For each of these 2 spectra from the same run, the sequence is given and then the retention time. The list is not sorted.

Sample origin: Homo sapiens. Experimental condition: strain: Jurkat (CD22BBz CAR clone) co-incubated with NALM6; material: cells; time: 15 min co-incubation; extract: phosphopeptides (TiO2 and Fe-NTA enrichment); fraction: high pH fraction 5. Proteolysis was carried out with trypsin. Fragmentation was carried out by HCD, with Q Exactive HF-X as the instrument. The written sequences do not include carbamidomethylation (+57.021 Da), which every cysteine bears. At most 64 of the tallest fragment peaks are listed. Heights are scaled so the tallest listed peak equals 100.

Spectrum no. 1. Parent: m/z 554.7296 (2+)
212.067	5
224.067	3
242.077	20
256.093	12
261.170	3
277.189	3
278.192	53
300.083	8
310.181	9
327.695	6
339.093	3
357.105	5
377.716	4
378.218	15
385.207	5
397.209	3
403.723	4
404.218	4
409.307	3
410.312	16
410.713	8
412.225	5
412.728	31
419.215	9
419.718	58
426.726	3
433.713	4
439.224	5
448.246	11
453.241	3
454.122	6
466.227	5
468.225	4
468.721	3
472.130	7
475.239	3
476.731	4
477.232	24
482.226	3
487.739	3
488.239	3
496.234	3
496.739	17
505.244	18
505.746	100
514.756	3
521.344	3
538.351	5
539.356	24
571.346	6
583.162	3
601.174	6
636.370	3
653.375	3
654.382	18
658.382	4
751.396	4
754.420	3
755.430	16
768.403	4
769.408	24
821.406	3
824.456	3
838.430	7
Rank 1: GDS[+79.9663]DDEK[+4.0251]PR[+6.0201] - very high, 99%
Matched peaks:
- 505.746: prec-H3PO4++
- 419.718: y7-H3PO4++
- 278.192: y2
- 477.232: y8-H3PO4++
- 539.356: y4
- 769.408: y6
- 242.077: b3-H3PO4
- 654.382: y5
- 410.312: y3
- 838.430: y7-H3PO4
- 472.130: b5-H3PO4
- 327.695: y5++
- 601.174: b6-H3PO4
- 357.105: b4-H3PO4
- 385.207: y6++
- 751.396: y6-H2O
- 521.344: y4-H2O
- 636.370: y5-H2O
Retention time: 0.4 min

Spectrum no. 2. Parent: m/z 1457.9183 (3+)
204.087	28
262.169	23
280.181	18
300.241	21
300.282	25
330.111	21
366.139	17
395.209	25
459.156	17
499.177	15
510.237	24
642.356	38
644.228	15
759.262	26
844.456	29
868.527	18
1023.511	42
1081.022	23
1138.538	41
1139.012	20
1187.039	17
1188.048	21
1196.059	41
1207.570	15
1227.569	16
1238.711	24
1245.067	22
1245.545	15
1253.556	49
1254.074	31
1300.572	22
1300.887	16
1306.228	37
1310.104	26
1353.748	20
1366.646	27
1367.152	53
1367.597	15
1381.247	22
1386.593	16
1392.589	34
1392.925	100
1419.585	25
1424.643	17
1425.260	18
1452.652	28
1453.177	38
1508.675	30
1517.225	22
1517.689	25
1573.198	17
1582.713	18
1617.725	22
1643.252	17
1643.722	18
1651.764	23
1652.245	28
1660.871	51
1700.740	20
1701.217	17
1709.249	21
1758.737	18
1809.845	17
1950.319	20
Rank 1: MES[+79.9663]EGGADDS[+79.9663]AEEGDLLDDDDNEDR[+6.0201]GDDQLELIK[+4.0251]DDEK[+4.0251] - very high, 99%
Matched peaks:
- 1367.152: y23++ M+1
- 1253.556: y21++
- 1023.511: y17++
- 1138.538: y19++
- 1196.059: y20++
- 642.356: y5
- 1508.675: y26-NH3++
- 844.456: y14++
- 1452.652: y25++
- 1366.646: y23++
- 1310.104: y22++
- 759.262: b8-H3PO4
- 395.209: y3
- 510.237: y4
- 1238.711: y10
- 262.169: y2-H2O
- 1081.022: y18++
- 1651.764: y29-H3PO4++
- 1245.067: y21-NH3++
- 1517.225: y26++
- 1709.249: y30-H3PO4++
- 330.111: b3-H3PO4
- 1353.748: y11
- 1700.740: y29++
- 868.527: y7
- 280.181: y2
- 1425.260: prec-H3PO4+++
- 1187.039: y20-H2O++
- 1573.198: y27-NH3++
- 459.156: b4-H3PO4
- 644.228: b7-H3PO4
Retention time: 97.2 min